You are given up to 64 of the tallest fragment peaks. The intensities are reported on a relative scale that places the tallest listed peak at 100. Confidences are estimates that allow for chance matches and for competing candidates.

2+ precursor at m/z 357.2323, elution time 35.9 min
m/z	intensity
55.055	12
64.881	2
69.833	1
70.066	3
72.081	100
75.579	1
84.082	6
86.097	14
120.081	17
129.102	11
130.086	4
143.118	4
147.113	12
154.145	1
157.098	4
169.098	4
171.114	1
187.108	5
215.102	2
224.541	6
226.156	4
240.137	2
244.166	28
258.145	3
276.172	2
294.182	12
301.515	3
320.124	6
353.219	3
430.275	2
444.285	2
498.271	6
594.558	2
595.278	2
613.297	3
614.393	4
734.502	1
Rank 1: VGLSIPK
Estimated confidence: 98%
Alternative assignments: nothing close
PTMs: none; Monoisotopic mass: 712.4483 Da; Intensity explained: 69%; Backbone bonds with an ion: 5 of 6; Observed mass: 712.450 Da; Order not fixed by the main ion series: S4-I5
Assignments:
70.066: imm. P
72.081: imm. V
84.082: imm. K-NH3
86.097: imm. L/I
129.102: a2
130.086: y1-NH3
143.118: internal GL-CO
147.113: y1
157.098: b2
171.114: internal GL
226.156: y2-H2O
240.137: internal GLS-H2O
244.166: y2
258.145: internal GLS
444.285: y4
614.393: y6

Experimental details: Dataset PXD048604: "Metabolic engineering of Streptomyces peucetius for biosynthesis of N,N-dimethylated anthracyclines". Taxon: Streptomyces peucetius subsp. caesius. Digestion was done with trypsin. For these measurements the instrument was Q Exactive HF and fragmentation was done by HCD.